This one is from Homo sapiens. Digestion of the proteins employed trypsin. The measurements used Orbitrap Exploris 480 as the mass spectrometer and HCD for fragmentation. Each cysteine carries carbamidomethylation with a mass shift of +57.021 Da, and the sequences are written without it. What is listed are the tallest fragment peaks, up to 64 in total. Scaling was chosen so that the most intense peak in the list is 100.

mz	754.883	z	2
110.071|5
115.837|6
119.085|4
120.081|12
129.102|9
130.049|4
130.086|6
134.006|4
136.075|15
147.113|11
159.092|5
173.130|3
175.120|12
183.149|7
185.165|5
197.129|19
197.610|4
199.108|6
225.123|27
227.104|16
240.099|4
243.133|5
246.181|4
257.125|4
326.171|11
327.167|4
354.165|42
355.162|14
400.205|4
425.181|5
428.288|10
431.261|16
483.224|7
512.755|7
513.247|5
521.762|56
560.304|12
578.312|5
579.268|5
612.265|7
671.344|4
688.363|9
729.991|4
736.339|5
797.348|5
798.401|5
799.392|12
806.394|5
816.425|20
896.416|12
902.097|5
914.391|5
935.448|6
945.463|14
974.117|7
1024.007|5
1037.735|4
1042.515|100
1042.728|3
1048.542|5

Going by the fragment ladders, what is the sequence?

Precursor: m/z 754.883; charge: 2+; neutral mass: 1507.751 Da.

Reading the y ions from the C-terminus, with water plus a proton (19.018) as the start:
y1 147.113: +128.095 = K
y2 246.181: +99.068 = V
y4 431.261: +185.080 = tentatively A + N, or G + Q, order unknown
y5 560.304: +129.043 = E
y6 688.363: +128.059 = Q
y7 816.425: +128.062 = Q
y8 945.463: +129.038 = E
y9 1042.515: +97.052 = P
MH+ - last y ion: 466.24 = a gap that this step does not resolve

The b ions, taken from the N-terminus, build up from a proton (1.007):
b 225.123: +224.116 = a gap that this step does not resolve
b 354.165: +129.042 = E

Across the two ladders, b 354.165 to the complement of y 1042.515: 113.09 = L/I

Partial sequence: <224.116>ELPEQQE<185.080>VK. Mass does not tell L from I, so L stands for either.

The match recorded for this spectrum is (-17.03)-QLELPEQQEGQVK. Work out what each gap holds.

The gap of 224.116 is (-17.03)-QL, calculated 224.116.
The gap of 185.080 is GQ, calculated 185.080.
Total: 1507.752 Da calculated, 1507.751 Da from the precursor.

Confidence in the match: near certain
Ions assigned: 147.113 -> y1 +K | 246.181 -> y2 +V | 431.261 -> y4 +GQ | 560.304 -> y5 +E | 688.363 -> y6 +Q | 816.425 -> y7 +Q | 945.463 -> y8 +E | 1042.515 -> y9 +P | 521.762 -> y9²⁺ | 225.123 -> b2 +(-17.03)-QL | 354.165 -> b3 +E | 129.102 -> y1-H2O | 130.086 -> y1-NH3 | 799.392 -> y7-NH3 | 400.205 -> y7-NH3²⁺ | 512.755 -> y9-H2O²⁺ | 513.247 -> y9-NH3²⁺ | 197.129 -> a2 | 326.171 -> a3 | 199.108 -> PE-CO internal | 227.104 -> PE internal | 243.133 -> LE internal | 257.125 -> QQ internal | 355.162 -> PEQ internal | 483.224 -> PEQQ internal | 612.265 -> PEQQE internal